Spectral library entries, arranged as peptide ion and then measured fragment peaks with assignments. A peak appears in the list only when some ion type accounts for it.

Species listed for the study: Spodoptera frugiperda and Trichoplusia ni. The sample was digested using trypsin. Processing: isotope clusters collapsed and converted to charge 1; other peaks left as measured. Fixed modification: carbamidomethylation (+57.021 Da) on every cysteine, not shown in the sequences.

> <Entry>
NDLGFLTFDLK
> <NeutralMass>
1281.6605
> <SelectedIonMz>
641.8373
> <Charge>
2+
MZ 120.081 INT 65.3 <immonium F>
MZ 129.102 INT 46.1 <y1-H2O>
MZ 130.086 INT 27.7 <y1-NH3>
MZ 147.113 INT 55.1 <y1>
MZ 202.082 INT 49.8 <a2>
MZ 212.067 INT 9.4 <b2-H2O>
MZ 213.050 INT 11.3 <b2-NH3>
MZ 230.077 INT 100.0 <b2>
MZ 242.186 INT 9.0 <y2-H2O>
MZ 260.196 INT 71.8 <y2>
MZ 318.181 INT 20.6 <int LGF>
MZ 326.133 INT 12.6 <b3-NH3>
MZ 343.160 INT 30.4 <b3>
MZ 364.149 INT 27.5 <int TFD>
MZ 375.224 INT 20.6 <y3>
MZ 419.229 INT 9.1 <int GFLT>
MZ 477.233 INT 16.6 <int LTFD>
MZ 522.293 INT 26.4 <y4>
MZ 623.339 INT 34.4 <y5>
MZ 736.423 INT 28.3 <y6>
MZ 883.489 INT 12.9 <y7>
MZ 940.513 INT 50.1 <y8>
MZ 1053.596 INT 10.3 <y9>
END
Conf.: firm

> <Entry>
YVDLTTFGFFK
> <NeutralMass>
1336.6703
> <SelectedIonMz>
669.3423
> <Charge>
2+
MZ 120.081 INT 36.6 <immonium F>
MZ 129.102 INT 22.6 <y1-H2O>
MZ 130.087 INT 11.6 <y1-NH3>
MZ 136.076 INT 100.0 <immonium Y>
MZ 147.113 INT 25.8 <y1>
MZ 235.144 INT 66.4 <a2>
MZ 263.140 INT 24.3 <b2>
MZ 294.182 INT 10.5 <y2>
MZ 378.166 INT 8.9 <b3>
MZ 498.271 INT 7.2 <y4>
MZ 645.339 INT 6.4 <y5>
MZ 746.381 INT 5.3 <y6>
MZ 847.439 INT 6.9 <y7>
MZ 1075.548 INT 12.4 <y9>
END
Conf.: firm